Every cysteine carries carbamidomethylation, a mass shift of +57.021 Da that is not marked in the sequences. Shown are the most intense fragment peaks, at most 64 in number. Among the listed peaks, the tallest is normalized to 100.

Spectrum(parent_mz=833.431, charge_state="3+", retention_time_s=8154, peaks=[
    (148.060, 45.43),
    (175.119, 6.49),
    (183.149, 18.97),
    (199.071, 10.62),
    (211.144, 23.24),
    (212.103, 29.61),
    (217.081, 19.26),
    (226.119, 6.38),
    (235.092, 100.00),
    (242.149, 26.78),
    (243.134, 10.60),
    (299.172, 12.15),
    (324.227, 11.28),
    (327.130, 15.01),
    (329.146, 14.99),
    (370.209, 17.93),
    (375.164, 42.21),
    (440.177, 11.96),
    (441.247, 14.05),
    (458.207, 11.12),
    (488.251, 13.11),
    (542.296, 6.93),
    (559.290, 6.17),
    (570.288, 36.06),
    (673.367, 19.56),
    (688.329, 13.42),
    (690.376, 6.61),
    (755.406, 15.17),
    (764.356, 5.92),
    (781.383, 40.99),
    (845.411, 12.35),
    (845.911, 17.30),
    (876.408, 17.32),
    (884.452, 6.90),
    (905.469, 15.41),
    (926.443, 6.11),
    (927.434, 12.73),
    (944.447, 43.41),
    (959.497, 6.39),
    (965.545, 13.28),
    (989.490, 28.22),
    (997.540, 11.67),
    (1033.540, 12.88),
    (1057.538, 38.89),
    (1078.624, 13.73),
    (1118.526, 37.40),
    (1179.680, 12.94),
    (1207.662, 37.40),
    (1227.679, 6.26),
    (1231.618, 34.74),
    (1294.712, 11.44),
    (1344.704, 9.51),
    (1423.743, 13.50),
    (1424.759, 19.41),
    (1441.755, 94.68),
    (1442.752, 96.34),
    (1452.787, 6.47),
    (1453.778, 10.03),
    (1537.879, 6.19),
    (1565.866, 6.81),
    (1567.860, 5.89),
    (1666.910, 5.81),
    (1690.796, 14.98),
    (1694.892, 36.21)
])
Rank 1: AGLQAEPNYLPLLELRDQLESE
Match confidence: 99%
Modified residues: none
Elemental formula: C110H176N28O38
Share of listed intensity explained: 68%
Backbone bonds with an ion: 14 of 21
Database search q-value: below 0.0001
Source protein: Uncharacterized protein (B9G79_03775, A0A1Z3N5J8)
Position in protein: 569-590
Protein's organism: Bdellovibrio bacteriovorus
Precursor neutral mass: 2497.271 Da
Order not fixed by the main ion series: A1-L3, P7-N8, R16-E20
Annotation: 235.09 y2; 1442.75 y12 iso1; 1441.76 y12; 148.06 y1; 944.45 b9; 375.16 internal PNY; 781.38 b8; 1057.54 b10; 1118.53 y9; 570.29 b6; 1231.62 y10; 212.10 internal PN; 989.49 y8; 242.15 b3; 211.14 internal LP; 217.08 y2-H2O; 183.15 internal LP-CO; 370.21 b4; 876.41 y7; 329.15 internal QAE; 441.25 b5; 1423.74 y12-H2O; 488.25 internal PNYL; 299.17 internal GLQ; 324.23 internal LPL; 243.13 internal LE; 1344.70 y11; 542.30 a6; 926.44 b9-H2O; 764.36 b8-NH3

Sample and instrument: Protein digestion was performed with trypsin. The data were collected using HCD fragmentation.